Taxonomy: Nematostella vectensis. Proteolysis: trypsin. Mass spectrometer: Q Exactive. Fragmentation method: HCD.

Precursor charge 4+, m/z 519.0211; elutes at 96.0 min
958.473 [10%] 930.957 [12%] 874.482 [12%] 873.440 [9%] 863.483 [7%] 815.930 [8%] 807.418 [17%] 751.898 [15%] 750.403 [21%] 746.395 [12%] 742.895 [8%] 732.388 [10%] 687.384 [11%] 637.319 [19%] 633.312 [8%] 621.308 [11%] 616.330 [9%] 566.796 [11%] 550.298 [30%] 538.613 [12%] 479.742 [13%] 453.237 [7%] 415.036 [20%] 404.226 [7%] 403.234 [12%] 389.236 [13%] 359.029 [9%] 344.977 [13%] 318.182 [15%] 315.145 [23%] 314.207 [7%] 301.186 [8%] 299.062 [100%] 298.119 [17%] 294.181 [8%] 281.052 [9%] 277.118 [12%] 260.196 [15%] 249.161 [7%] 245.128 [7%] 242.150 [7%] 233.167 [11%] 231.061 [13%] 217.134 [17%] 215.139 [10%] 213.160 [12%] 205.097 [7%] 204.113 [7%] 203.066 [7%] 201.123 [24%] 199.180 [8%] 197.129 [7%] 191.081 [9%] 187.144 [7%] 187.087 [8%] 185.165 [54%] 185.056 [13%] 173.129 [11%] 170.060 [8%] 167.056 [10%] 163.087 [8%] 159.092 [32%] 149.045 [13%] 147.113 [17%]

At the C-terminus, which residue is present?
K, that is, lysine.

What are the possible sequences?
LVDDQEEEIKKLEDELK
Estimated confidence: secure, 99%
Other possibilities: nothing close

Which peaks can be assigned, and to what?
147.113 = y_1 | 185.165 = a_2 | 213.160 = b_2 | 260.196 = y_2 | 389.236 = y_3 | 633.312 = y_5 | 687.384 = y_11^2 | 742.895 = y_12-H2O^2 | 746.395 = y_6 | 751.898 = y_12^2 | 807.418 = y_13-NH3^2 | 815.930 = y_13^2 | 873.440 = y_14^2 | 874.482 = y_7 | 930.957 = y_15^2

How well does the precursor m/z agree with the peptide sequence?
Calculated m/z: 519.0204; error: +1.3 ppm.

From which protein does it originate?
Uncharacterized protein (NEMVEDRAFT_v1g246748, A7SQE6), residues 854 to 870.